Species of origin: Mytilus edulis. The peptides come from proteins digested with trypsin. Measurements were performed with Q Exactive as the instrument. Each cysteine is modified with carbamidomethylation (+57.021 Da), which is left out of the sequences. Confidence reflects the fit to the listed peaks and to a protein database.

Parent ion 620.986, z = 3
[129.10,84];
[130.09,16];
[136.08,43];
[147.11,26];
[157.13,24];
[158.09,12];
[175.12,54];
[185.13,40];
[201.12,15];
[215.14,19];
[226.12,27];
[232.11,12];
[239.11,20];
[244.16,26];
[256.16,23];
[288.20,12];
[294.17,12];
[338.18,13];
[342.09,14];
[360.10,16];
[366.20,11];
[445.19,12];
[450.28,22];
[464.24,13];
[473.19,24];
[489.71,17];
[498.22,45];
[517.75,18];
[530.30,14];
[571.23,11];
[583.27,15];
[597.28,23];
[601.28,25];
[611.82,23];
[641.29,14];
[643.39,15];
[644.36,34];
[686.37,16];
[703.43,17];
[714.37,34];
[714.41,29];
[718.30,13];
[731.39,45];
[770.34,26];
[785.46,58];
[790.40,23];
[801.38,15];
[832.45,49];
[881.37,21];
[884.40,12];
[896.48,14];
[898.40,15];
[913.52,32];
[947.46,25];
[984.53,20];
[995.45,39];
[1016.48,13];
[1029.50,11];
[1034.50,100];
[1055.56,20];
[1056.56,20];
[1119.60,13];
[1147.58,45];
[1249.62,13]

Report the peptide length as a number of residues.
Number of residues: 16.

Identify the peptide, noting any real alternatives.
KLEDDIISDTSGHFKR 99%

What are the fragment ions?
158.09 = y1-NH3, 175.12 = y1, 294.17 = y4^2, 342.09 = internal EDD-H2O, 360.10 = internal EDD, 366.20 = y6^2, 450.28 = y3, 473.19 = internal LEDD, 517.75 = y9^2, 583.27 = b5-H2O, 601.28 = b5, 644.36 = y5, 686.37 = a6, 714.37 = b6, 731.39 = y6, 801.38 = y14-H2O^2, 832.45 = y7, 896.48 = b8-H2O, 947.46 = y8, 1016.48 = y9-H2O, 1029.50 = b9, 1034.50 = y9, 1147.58 = y10

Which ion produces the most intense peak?
You are looking at y9 at m/z 1034.50, which corresponds to the last 9 residues (SDTSGHFKR), charge 1+.

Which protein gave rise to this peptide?
Annexin (MEDL_5833, A0A8S3Q2H6), residues 134 to 149.